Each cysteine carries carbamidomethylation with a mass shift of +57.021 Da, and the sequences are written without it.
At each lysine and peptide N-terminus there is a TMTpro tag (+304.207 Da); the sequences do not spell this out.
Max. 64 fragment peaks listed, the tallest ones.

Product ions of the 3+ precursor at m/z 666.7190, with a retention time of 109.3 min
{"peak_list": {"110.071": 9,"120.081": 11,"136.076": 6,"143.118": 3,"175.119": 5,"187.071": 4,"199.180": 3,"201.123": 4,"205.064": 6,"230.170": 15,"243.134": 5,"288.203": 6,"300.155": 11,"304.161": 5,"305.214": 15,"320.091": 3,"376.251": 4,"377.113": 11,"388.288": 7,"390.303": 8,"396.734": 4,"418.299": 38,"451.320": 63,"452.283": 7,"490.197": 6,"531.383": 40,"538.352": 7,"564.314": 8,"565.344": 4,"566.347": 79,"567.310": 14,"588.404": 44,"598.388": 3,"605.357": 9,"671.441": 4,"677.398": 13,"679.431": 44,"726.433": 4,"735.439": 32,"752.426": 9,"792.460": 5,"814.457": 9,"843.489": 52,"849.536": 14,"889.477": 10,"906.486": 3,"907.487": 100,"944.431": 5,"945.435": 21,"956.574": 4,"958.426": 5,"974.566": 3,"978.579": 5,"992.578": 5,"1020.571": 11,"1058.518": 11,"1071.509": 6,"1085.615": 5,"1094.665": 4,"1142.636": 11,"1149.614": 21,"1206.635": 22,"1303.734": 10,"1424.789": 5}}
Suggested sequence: LLGM[Oxidation]GDIEGLIDK [very high, 99%]
Mods: oxidation on M4; Chemical formula: C76[13C]14H154N16[15N]4O27S; Monoisotopic mass: 1997.1364 Da; Mass error: -0.6 ppm; Order not shown by the fragments: none
Matched peaks:
- internal EG, 187.071
- internal GM[Oxidation], 205.064
- internal IE, 243.134
- internal IEG, 300.155
- whole tag, 305.214
- internal M[Oxidation]GD, 320.091
- internal GM[Oxidation]GD, 377.113
- a1, 390.303
- b1, 418.299
- y1, 451.320
- b2, 531.383
- y2, 566.347
- b3, 588.404
- b4-CH4SO, 671.441
- y3, 679.431
- b4, 735.439
- b5, 792.460
- b6-CH4SO, 843.489
- y5, 849.536
- b6-H2O, 889.477
- b6, 907.487
- b7-CH4SO, 956.574
- y6, 978.579
- a7, 992.578
- b7, 1020.571
- b8-CH4SO, 1085.615
- b9-CH4SO, 1142.636
- b8, 1149.614
- b9, 1206.635

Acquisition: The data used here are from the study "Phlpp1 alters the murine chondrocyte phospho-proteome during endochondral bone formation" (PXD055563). The analysed material came from Mus musculus. The sample: material: chondrocytes; extract: total protein (unenriched); fraction: 07. The proteins had been digested by trypsin. Acquired on Orbitrap Fusion Lumos.